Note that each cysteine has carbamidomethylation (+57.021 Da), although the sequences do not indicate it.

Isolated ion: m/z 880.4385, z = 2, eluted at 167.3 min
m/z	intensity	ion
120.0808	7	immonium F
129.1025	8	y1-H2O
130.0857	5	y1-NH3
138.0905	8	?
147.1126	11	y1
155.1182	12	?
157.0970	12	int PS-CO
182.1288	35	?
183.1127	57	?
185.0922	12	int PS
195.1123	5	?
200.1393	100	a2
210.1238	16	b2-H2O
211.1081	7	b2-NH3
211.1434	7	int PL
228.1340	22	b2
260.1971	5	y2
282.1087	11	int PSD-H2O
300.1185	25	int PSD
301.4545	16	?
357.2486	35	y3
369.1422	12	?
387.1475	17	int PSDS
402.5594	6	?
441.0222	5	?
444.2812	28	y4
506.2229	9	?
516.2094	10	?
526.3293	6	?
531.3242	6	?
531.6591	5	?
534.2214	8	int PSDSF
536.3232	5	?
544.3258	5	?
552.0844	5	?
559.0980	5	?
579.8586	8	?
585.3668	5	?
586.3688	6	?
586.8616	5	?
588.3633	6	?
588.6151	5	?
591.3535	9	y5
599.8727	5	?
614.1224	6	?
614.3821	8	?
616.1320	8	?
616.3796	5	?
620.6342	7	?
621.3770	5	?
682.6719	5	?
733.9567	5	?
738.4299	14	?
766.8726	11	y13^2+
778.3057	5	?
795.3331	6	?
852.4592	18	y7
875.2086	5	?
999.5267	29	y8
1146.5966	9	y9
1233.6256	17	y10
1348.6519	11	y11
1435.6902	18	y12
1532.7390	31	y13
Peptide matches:
  QVPSDSFFNFFSPLK, probability 99%
Modifications: none; Chemical formula: C85H118N18O23; Theoretical neutral mass: 1758.8617 Da; Matched intensity: 60%; Order taken from the database: Q1-V2, N9-F10

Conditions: Source species: Sus scrofa domesticus. Peptides were produced with trypsin as the protease. How were the spectra acquired? On Q Exactive HF, using HCD.